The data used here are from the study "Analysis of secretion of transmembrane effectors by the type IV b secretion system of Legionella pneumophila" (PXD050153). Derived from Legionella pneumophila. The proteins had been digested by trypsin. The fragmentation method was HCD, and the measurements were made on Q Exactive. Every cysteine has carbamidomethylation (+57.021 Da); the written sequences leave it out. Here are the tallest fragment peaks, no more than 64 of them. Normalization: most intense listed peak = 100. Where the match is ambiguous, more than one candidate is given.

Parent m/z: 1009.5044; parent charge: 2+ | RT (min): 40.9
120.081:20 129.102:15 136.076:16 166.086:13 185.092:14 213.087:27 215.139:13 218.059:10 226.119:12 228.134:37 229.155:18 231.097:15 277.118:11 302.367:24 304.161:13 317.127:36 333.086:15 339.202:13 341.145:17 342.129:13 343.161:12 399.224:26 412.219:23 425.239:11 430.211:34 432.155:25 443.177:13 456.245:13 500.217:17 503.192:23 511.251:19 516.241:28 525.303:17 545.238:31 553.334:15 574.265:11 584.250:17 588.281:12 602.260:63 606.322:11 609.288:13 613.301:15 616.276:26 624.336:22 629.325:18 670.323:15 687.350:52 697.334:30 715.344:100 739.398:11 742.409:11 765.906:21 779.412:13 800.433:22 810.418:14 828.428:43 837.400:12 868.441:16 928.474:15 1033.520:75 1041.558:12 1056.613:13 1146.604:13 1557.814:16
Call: ETETPSVQIPVDLKGEEF - 0.90
Modified residues: none
Formula: C89H140N20O33
Calculated monoisotopic mass: 2016.9892 Da
Explained intensity: 20%
Backbone bonds with an ion: 7 of 17
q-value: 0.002
Neutral mass: 2016.994 Da
Specificity: one end was not made by the enzyme
Labelled peaks:
120.08,F immonium
166.09,y1
213.09,b2-H2O
231.10,b2
277.12,y2-H2O
342.13,b3-H2O
443.18,b4-H2O
609.29,y5
629.33,y11-NH3(2+)
779.41,y14(2+)
837.40,y7
1033.52,y9
1146.60,y10
1557.81,y14